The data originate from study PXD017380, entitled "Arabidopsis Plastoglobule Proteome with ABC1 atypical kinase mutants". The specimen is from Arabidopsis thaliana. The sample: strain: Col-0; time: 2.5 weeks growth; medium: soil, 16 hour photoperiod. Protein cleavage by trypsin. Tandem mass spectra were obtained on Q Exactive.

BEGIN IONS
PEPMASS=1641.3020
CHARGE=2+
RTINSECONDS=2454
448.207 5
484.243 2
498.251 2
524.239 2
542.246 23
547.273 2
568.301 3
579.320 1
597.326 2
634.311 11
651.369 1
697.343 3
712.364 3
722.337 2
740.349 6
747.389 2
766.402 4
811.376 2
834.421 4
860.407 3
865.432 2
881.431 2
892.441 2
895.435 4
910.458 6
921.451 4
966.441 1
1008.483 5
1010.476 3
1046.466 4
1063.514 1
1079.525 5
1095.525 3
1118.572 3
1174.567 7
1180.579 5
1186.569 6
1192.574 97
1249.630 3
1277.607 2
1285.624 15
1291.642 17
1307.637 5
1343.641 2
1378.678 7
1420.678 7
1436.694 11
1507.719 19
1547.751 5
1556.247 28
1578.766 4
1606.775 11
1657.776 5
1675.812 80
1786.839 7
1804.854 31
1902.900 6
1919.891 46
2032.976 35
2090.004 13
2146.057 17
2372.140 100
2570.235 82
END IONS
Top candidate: AVPDTLDPTPEILDEPASEVPSSSSISVDADK
Est. probability: 99%
Elemental formula: C140H225N33O57 | Precursor mass error: +5.3 ppm | Bonds covered: 23 of 31 | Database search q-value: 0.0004 | Source protein: Small ribosomal subunit protein uS10c (RPS10, Q9LK61) | Position in protein: 57-88 | Organism: Arabidopsis thaliana | Termini: one end was not made by the enzyme | Residues the ladder does not order: A1-V2, P3-T5, P8-T9, P10-E11, D29-K32
Annotated peaks:
448.21	y4+
547.27	y5+
634.31	y6+
747.39	y7+
834.42	y8+
921.45	y9+
1008.48	y10+
1095.53	y11+
1192.57	y12+
1291.64	y13+
1420.68	y14+
1507.72	y15+
1578.77	y16+
1675.81	y17+
1804.85	y18+
1919.89	y19+
2032.98	y20+
2146.06	y21+
2372.14	y23+
1186.57	y23++
2570.24	y25+
1285.62	y25++
1556.25	y30++
484.24	b5+
597.33	b6+
712.36	b7+
910.46	b9+
1249.63	b12+
1606.78	b15+
2090.00	b20+
1174.57	y12-H2O+
1657.78	y17-H2O+
1786.84	y18-H2O+
1547.75	y30-NH3++
579.32	b6-H2O+
892.44	b9-H2O+
542.25	internal-PDTLD
568.30	internal-PEILD
651.37	internal-PTPEIL
697.34	internal-PEILDE